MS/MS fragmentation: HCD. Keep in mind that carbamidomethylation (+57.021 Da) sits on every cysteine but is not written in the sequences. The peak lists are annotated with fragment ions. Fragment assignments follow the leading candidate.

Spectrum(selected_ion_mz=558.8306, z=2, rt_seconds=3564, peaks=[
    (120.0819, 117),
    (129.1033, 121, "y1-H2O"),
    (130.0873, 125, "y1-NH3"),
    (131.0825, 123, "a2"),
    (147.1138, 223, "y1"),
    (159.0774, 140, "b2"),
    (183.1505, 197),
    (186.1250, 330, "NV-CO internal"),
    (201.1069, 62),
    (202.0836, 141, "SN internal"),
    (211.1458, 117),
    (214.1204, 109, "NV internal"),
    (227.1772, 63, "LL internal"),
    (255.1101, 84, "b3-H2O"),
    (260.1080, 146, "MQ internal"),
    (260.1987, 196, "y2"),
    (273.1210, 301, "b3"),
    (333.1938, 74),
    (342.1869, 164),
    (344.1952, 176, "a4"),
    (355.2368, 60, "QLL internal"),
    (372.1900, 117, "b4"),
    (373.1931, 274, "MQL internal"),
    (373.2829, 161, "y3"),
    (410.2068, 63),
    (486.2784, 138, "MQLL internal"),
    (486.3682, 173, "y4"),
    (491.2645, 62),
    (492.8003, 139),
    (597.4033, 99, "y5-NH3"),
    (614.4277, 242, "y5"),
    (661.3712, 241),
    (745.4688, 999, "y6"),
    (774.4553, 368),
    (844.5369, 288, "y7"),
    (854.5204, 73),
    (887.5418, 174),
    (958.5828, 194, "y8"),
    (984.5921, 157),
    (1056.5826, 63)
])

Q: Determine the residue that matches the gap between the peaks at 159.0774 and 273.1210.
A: The step is 114.0436; asparagine (N) has residue mass 114.0429 and matches it.

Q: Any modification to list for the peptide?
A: No, there is none to report.

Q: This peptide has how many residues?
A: Number of residues: 10.

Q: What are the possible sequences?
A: ASNVMQLLLK
Confidence: confident

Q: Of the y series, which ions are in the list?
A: y1, y2, y3, y4, y5, y6, y7 and y8.

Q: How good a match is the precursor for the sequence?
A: The calculated m/z comes out at 558.8259, for an error of +8.4 ppm.

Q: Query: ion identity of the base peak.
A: The ion observed at m/z 745.4688 is y6. It represents the last 6 residues (MQLLLK), charge 1+.